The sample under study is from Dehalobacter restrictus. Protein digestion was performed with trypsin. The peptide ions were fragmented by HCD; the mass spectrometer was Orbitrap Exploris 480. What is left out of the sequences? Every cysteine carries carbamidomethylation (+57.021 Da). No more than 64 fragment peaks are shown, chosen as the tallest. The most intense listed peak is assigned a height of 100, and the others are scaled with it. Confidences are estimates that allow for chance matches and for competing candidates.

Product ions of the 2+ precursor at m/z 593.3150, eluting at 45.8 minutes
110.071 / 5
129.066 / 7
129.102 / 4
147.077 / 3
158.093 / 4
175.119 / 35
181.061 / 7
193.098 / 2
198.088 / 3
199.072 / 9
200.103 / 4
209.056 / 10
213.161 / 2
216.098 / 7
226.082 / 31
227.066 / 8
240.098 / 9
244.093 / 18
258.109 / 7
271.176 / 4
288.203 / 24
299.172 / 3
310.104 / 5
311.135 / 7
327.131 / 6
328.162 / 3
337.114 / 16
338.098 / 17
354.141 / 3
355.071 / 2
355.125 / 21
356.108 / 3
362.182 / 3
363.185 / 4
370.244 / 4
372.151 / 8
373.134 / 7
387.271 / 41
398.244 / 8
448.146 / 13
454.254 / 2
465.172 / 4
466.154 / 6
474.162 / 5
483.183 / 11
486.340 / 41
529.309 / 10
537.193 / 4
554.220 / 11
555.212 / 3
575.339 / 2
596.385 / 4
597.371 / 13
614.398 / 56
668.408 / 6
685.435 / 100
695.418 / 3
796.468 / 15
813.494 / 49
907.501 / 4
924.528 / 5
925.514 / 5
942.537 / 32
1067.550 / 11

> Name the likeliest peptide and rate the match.
ENEQAQVVLR
Est. probability: 99%
Alternative assignments: none close

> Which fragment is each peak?
175.119 y1, 288.203 y2, 387.271 y3, 486.340 y4, 614.398 y5, 685.435 y6, 813.494 y7, 942.537 y8, 244.093 b2, 373.134 b3, 158.093 y1-NH3, 271.176 y2-NH3, 370.244 y3-NH3, 597.371 y5-NH3, 668.408 y6-NH3, 796.468 y7-NH3, 924.528 y8-H2O, 925.514 y8-NH3, 226.082 b2-H2O, 227.066 b2-NH3, 355.125 b3-H2O, 356.108 b3-NH3, 483.183 b4-H2O, 554.220 b5-H2O, 216.098 a2, 200.103 internal-QA, 213.161 internal-VL, 240.098 internal-EQ-H2O, 258.109 internal-EQ, 299.172 internal-AQV, 328.162 internal-QAQ, 354.141 internal-NEQ-H2O, 372.151 internal-NEQ

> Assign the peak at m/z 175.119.
You are looking at y1 at m/z 175.119, which corresponds to the last residue (R), charge 1+.

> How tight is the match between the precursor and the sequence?
With a calculated m/z of 593.3148, the error comes to +0.4 ppm.

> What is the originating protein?
Amino acid-binding protein (GQ588_11135, A0A857DL44), residues 105 to 114.